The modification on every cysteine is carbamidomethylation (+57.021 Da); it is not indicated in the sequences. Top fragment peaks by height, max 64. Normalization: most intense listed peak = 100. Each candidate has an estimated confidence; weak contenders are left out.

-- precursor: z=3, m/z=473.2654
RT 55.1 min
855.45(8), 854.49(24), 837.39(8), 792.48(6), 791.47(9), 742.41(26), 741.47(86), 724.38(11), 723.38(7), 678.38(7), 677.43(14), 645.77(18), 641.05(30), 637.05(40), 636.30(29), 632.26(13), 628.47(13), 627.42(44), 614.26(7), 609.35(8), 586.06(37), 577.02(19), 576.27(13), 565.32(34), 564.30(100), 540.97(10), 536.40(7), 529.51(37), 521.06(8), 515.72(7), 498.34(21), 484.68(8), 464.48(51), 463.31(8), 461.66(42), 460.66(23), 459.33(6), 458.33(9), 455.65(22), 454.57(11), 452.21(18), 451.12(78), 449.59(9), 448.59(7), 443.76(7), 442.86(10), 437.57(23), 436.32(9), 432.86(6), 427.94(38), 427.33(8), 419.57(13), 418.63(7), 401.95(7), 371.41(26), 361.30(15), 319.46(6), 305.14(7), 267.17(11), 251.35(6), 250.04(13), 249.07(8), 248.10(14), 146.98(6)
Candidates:
1. HEAIILNEHLTK | high
Modified residues: none
Elemental formula: C63H104N18O19
Theoretical neutral mass: 1416.7725 Da
Precursor error: +1.3 ppm
Share of listed intensity explained: 65%
Cleavages seen: 11 of 11
Protein: GRIP domain-containing protein RUD3 (RUD3, Q12234)
Residues: 381-392
Observed mass: 1416.774 Da
Order not fixed by the main ion series: none
Peak annotations:
y2	248.10
y3	361.30
y4	498.34
y5	627.42
y6	741.47
y6++	371.41
y7	854.49
y7++	427.94
y9++	540.97
y10++	576.27
y11++	641.05
b2	267.17
b4	451.12
b5	564.30
b6	677.43
b7	791.47
b8++	460.66
b9++	529.51
b10++	586.06
b11++	636.30
y5-H2O	609.35
y6-H2O	723.38
y6-NH3	724.38
a5	536.40
b4 isotope	452.21
b5 isotope	565.32
y5 isotope	628.47
b6 isotope	678.38
y6 isotope	742.41
y7 isotope	855.45

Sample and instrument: Sample species: Saccharomyces cerevisiae. Recorded for this sample: material: daughter cells; treatment: alpha-factor synchronization; time: one cell cycle after G1 release; fraction: fraction 11. Digest: trypsin. The peptides were measured on LTQ Orbitrap. Fragment m/z values are accurate only to about 0.5.